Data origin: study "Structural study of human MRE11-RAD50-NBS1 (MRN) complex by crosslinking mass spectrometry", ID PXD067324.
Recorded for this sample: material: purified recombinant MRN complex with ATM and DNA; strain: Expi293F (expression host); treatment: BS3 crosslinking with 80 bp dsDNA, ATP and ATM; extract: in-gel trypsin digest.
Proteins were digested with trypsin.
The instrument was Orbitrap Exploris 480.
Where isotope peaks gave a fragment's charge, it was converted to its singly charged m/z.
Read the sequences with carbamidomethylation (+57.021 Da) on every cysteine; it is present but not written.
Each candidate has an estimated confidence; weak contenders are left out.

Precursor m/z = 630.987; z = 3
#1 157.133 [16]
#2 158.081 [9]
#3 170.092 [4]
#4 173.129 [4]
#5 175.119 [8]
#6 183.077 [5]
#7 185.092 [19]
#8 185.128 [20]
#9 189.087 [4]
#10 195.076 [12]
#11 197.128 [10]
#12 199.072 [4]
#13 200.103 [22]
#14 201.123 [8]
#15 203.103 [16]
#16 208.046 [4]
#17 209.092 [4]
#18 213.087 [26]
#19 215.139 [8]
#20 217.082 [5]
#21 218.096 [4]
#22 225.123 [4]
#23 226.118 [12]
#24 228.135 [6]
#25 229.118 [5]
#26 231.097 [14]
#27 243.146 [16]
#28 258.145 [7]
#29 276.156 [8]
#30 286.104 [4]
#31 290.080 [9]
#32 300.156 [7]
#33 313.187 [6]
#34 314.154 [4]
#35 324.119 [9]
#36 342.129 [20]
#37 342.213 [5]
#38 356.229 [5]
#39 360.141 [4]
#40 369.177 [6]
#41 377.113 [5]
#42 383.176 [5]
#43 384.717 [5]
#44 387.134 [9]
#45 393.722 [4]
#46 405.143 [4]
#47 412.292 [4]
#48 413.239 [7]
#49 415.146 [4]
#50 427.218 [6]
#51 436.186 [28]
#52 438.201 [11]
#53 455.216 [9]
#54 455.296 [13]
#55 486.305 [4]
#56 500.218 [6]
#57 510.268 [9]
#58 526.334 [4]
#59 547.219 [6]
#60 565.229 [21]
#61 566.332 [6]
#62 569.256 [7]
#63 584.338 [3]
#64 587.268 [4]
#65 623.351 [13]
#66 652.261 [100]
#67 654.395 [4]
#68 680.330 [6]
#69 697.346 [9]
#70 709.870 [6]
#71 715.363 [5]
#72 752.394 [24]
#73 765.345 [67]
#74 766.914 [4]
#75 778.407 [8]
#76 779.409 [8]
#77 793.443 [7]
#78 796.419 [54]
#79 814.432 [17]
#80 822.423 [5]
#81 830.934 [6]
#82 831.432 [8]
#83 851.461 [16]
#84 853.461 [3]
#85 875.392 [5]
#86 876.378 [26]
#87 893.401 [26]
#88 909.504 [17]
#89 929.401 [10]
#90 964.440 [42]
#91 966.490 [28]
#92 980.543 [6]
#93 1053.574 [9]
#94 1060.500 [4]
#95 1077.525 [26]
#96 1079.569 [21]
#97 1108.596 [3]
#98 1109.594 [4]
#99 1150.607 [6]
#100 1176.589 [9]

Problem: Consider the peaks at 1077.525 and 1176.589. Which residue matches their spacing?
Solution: Gap 99.064: valine (V), residue mass 99.068.

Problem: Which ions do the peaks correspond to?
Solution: 276.156 y2+, 436.186 y3+, 565.229 y4+, 652.261 y5+, 765.345 y6+, 383.176 y6++, 893.401 y7+, 964.440 y8+, 1077.525 y9+, 1176.589 y10+, 709.870 y12++, 830.934 y14++, 231.097 b2+, 360.141 b3+, 587.268 b5+, 715.363 b6+, 814.432 b7+, 258.145 y2-H2O+, 547.219 y4-H2O+, 875.392 y7-H2O+, 876.378 y7-NH3+, 438.201 y7-H2O++, 1060.500 y9-NH3+, 822.423 y14-NH3++, 213.087 b2-H2O+, 342.129 b3-H2O+, 455.216 b4-H2O+, 569.256 b5-H2O+, 697.346 b6-H2O+, 796.419 b7-H2O+, 909.504 b8-H2O+, 980.543 b9-H2O+, 1108.596 b10-H2O+, 1109.594 b10-NH3+, 203.103 a2+, 157.133 internal IA-CO, 173.129 internal LS-CO, 185.128 internal IA, 189.087 internal SE-CO, 199.072 internal SE-H2O, 200.103 internal AQ, 201.123 internal LS, 217.082 internal SE, 228.135 internal LN, 243.146 internal NK, 290.080 internal EC, 313.187 internal IAQ, 342.213 internal NKV, 356.229 internal LNK, 377.113 internal SEC, 412.292 internal KVIA, 455.296 internal LNKV, 831.432 y14++ 13C

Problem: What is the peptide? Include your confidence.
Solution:
- ETELNKVIAQLSECEK (very high, 99%)